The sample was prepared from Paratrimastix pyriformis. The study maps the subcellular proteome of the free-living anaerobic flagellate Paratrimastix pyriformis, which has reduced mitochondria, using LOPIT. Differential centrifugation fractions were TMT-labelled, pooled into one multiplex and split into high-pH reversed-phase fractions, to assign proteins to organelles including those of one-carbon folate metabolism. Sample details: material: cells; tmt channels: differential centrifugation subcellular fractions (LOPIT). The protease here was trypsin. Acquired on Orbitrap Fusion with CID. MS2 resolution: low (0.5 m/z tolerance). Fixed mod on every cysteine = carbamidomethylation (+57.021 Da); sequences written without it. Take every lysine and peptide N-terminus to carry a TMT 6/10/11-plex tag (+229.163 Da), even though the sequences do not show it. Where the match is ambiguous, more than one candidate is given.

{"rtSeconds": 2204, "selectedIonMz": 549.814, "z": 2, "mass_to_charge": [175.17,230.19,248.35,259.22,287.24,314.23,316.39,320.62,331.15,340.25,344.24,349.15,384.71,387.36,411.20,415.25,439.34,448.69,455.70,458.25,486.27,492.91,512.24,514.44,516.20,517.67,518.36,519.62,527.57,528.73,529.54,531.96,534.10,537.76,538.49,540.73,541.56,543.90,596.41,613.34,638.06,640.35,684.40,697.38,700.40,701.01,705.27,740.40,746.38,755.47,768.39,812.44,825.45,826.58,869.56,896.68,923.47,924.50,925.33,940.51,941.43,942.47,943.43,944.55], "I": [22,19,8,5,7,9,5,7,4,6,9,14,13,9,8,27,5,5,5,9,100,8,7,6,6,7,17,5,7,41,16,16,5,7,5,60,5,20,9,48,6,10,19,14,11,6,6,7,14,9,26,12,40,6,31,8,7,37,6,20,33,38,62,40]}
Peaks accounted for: 486.27 b4; 540.73 prec-H2O++; 613.34 y7; 825.45 b9; 924.50 b10; 415.25 b3; 768.39 b8; 175.17 y1; 230.19 y5++; 684.40 y8; 697.38 b7; 812.44 y10; 640.35 b6; 314.23 y3-NH3; 387.36 a3; 755.47 y9; 458.25 a4; 344.24 b2; 287.24 b1; 740.40 a8; 826.58 b9 isotope; 516.20 y6; 925.33 b10 isotope; 259.22 a1; 331.15 y3
Interpretation: GGAAPGGAGVR
P(correct): 0.99
Close rivals: none found
Modifications: only the fixed ones
Formula: C43[13C]4H80N15[15N]O14
Explained intensity: 49%
Source protein: Serine/threonine-protein kinase ppk5 (PAPYR_9378, A0ABQ8U8J0)